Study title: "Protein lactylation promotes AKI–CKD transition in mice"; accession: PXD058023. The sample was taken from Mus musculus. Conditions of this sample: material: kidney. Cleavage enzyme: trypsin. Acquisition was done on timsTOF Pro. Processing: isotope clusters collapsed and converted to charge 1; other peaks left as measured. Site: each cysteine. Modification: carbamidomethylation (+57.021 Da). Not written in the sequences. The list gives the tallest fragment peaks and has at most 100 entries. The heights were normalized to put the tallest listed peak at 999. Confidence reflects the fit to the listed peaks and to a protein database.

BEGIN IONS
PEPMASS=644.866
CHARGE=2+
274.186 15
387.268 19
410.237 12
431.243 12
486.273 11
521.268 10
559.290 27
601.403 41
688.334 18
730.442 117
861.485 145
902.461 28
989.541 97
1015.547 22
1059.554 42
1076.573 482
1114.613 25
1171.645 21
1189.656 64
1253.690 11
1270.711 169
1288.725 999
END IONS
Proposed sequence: VLSQMEK(+86.04)IVR [very likely, 90%]
Modified residues: hydroxyisobutyrylation on K7
Marked peaks:
- y2, 274.19
- y3, 387.27
- b4-H2O, 410.24
- y6 2+, 431.24
- y7-H2O 2+, 486.27
- b5, 559.29
- y4, 601.40
- b6, 688.33
- y5, 730.44
- y6, 861.49
- b7, 902.46
- y7, 989.54
- b8, 1015.55
- y8-NH3, 1059.55
- y8, 1076.57
- b9, 1114.61
- y9-H2O, 1171.65
- y9, 1189.66
- prec, 1288.73